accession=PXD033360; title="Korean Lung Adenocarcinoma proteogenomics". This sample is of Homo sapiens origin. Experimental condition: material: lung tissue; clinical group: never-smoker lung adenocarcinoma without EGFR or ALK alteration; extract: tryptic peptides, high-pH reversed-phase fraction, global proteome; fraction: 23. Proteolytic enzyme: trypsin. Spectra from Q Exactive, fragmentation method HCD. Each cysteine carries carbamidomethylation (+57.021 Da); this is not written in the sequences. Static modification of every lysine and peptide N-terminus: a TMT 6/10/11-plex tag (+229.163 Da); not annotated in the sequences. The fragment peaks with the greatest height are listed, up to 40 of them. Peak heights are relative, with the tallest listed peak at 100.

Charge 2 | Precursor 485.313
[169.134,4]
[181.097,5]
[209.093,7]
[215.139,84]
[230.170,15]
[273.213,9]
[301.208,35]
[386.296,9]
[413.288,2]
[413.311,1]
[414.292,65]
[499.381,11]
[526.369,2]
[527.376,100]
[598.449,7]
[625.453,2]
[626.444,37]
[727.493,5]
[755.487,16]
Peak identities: y2 = 215.139; whole tag = 230.170; a1 = 273.213; b1 = 301.208; a2 = 386.296; b2 = 414.292; a3 = 499.381; b3 = 527.376; a4 = 598.449; b4 = 626.444; a5 = 727.493; b5 = 755.487
Proposed sequence: ALLVEPV
Probability correct: 0.95
Mods: only the fixed ones
Molecular formula: C43[13C]4H81N8[15N]O12
Monoisotopic mass: 968.6109 Da
Matched intensity: 94%
Cleavages seen: 5 of 6
Protein: Protein-glutamine gamma-glutamyltransferase 2 (TGM2, P21980)
Protein positions: 565-571
Organism: Homo sapiens
Precursor neutral mass: 968.611 Da
Peptide ends: one end was not made by the enzyme
Order not fixed by the main ion series: P6-V7